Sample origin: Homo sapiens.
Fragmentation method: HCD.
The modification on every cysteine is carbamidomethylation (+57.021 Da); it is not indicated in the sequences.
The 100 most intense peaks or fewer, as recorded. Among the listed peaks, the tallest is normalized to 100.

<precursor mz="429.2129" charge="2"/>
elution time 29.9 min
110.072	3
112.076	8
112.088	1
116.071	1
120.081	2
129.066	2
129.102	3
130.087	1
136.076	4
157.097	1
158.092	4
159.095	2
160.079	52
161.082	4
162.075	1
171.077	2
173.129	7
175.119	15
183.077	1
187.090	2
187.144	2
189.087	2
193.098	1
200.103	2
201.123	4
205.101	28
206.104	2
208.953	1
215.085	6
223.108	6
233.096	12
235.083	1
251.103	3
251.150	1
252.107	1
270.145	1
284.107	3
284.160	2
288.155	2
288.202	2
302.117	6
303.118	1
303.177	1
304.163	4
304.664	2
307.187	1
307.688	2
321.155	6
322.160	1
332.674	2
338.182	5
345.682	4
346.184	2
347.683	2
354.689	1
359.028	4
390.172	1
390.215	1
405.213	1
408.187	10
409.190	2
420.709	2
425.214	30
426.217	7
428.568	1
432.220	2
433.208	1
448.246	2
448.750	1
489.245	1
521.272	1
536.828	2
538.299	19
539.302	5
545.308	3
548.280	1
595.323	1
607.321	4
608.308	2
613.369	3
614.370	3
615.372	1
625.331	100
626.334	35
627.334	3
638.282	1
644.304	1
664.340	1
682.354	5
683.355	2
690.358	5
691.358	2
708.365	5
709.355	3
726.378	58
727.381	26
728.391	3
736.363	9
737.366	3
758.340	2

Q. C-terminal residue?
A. Arginine (R)

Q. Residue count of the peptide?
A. Residue count: 7.

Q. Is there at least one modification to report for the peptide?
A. Nope.

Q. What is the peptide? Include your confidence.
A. MTSISYR
Confidence: high, 99%
Other possibilities: none

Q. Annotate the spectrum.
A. y5+ at 625.331 | y6+ at 726.378 | y5+ isotope at 626.334 | y3+ at 425.214 | a2+ at 205.101 | y6+ isotope at 727.381 | y4+ at 538.299 | y1+ at 175.119 | b2+ at 233.096 | y3-NH3+ at 408.187 | y3+ isotope at 426.217 | int. SI-CO at 173.129 | b3-H2O+ at 302.117 | b2-H2O+ at 215.085 | int. SY-CO at 223.108 | y2-NH3+ at 321.155 | y6-H2O+ at 708.365 | y2+ at 338.182 | y4+ isotope at 539.302 | y5-H2O+ at 607.321 | imm. Y at 136.076 | y1-NH3+ at 158.092 | y5-H2O++ at 304.163 | int. SI at 201.123 | int. SY at 251.103 | y6-NH3+ at 709.355 | y5+ 2nd isotope at 627.334 | a2+ isotope at 206.104 | y5-NH3+ at 608.308 | y3-NH3+ isotope at 409.190 | int. TS at 189.087 | int. TS-H2O at 171.077 | int. SIS at 288.155 | y5-H2O++ isotope at 304.664 | int. SY isotope at 252.107 | b3-H2O+ isotope at 303.118 | y6-H2O++ at 354.689 | int. SIS-H2O at 270.145 | b4+ at 433.208 | imm. R-NH3 at 112.088 | y2-NH3+ isotope at 322.160 | y4-NH3+ at 521.272